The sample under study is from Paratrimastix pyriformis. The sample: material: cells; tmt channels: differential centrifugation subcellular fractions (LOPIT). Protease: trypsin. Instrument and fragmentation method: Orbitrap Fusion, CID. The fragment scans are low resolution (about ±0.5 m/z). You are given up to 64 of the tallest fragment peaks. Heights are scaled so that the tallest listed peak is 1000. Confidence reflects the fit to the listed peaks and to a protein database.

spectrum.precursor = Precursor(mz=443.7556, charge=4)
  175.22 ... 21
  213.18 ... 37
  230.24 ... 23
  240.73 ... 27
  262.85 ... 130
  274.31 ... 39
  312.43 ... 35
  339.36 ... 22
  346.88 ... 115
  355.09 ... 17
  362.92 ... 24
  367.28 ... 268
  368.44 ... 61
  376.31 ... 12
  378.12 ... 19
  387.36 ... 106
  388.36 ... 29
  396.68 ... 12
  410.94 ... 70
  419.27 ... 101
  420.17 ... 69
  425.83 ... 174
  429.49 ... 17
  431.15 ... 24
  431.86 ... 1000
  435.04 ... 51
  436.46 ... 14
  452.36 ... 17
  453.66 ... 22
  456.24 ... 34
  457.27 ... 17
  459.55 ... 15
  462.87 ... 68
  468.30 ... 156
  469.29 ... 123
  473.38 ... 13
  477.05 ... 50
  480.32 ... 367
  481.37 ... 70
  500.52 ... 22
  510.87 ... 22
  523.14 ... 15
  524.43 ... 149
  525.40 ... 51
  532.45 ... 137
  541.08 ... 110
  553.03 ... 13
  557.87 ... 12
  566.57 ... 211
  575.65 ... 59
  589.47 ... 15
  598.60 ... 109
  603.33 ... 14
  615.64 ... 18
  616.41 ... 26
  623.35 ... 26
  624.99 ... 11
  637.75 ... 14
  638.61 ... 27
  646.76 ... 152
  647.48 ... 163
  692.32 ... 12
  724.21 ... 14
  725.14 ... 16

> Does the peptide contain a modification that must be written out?
Yes, modified as follows: a TMT 6/10/11-plex tag on the N-terminus.

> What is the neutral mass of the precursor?
A neutral mass of 1770.993 Da follows from (m/z − 1.00728) × 4.

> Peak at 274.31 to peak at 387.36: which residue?
Gap 113.05: leucine or isoleucine (L/I), residue mass 113.08.

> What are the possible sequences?
[+229.1629]-HLPDQDLTVHLVR, almost certain

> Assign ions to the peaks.
175.22	y(1)
262.85	y(4)^2+
274.31	y(2)
339.36	a(1)
346.88	b(4)^2+
362.92	y(6)^2+
367.28	b(1)
368.44	b(1) M+1
387.36	y(3)
388.36	y(3) M+1
419.27	y(7)^2+
431.86	y(11)^3+
477.05	y(8)^2+
480.32	b(2)
481.37	b(2) M+1
524.43	y(4)
525.40	y(4) M+1
541.08	y(9)^2+
566.57	b(8)-H2O^2+
598.60	y(10)^2+
623.35	y(5)
646.76	y(11)^2+

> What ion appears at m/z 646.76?
mz=646.76; ion=y(11)^2+; description=the last 11 residues (PDQDLTVHLVR), charge 2+